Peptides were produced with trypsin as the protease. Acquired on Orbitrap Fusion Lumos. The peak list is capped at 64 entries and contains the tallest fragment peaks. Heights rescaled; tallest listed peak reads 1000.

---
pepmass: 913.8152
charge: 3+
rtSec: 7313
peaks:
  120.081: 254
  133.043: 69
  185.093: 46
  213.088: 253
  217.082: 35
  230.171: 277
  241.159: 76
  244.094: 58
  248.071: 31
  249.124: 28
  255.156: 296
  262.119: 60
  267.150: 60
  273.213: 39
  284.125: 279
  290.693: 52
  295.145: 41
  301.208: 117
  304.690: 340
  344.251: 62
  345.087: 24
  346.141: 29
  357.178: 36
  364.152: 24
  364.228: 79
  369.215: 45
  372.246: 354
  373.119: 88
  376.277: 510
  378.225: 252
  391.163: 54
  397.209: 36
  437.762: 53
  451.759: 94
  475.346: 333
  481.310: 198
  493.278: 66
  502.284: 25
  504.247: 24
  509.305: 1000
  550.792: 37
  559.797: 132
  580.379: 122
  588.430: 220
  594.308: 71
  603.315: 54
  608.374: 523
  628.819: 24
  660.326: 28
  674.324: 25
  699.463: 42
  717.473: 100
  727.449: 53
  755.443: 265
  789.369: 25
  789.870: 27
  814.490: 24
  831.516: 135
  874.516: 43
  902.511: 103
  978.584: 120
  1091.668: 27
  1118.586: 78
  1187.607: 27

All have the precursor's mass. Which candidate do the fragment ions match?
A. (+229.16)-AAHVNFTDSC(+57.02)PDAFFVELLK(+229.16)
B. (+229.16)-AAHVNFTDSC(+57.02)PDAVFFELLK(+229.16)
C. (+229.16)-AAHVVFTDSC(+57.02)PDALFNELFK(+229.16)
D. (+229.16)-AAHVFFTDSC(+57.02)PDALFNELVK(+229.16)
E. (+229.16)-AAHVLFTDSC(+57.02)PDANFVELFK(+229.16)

Result: D, (+229.16)-AAHVFFTDSC(+57.02)PDALFNELVK(+229.16). How many b and y ions match? 7 for A, 7 for B, 7 for C, 22 for D and 7 for E.

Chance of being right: 0.99
Peak identities: 120.081 (immonium F), 133.043 (immonium C(cam)), 185.093 (internal-PD-CO), 213.088 (internal-PD), 217.082 (internal-TD), 230.171 (whole tag), 244.094 (internal-NE), 248.071 (internal-SC(+57.02)), 249.124 (internal-FT), 255.156 (b(3)²⁺), 262.119 (internal-FN), 267.150 (internal-FF-CO), 273.213 (a(1)), 284.125 (internal-PDA), 295.145 (internal-FF), 301.208 (b(1)), 304.690 (b(4)²⁺), 344.251 (a(2)), 346.141 (internal-FTD-H2O), 357.178 (internal-NEL), 364.152 (internal-FTD), 372.246 (b(2)), 373.119 (internal-C(+57.02)PD), 376.277 (y(1)), 378.225 (b(5)²⁺), 391.163 (internal-FNE), 397.209 (internal-PDAL), 451.759 (b(6)²⁺), 475.346 (y(2)), 481.310 (a(3)), 493.278 (b(7)-H2O²⁺), 502.284 (b(7)²⁺), 504.247 (internal-LFNE), 509.305 (b(3)), 550.792 (b(8)-H2O²⁺), 559.797 (b(8)²⁺), 580.379 (a(4)), 588.430 (y(3)), 594.308 (b(9)-H2O²⁺), 603.315 (b(9)²⁺), 608.374 (b(4)), 674.324 (b(10)-H2O²⁺), 699.463 (y(4)-H2O), 717.473 (y(4)), 727.449 (a(5)), 755.443 (b(5)), 789.369 (b(12)²⁺), 789.870 (b(12)²⁺ M+1), 814.490 (y(5)-NH3), 831.516 (y(5)), 874.516 (a(6)), 902.511 (b(6)), 978.584 (y(6)), 1091.668 (y(7)), 1118.586 (b(8)), 1187.607 (b(9)-H2O)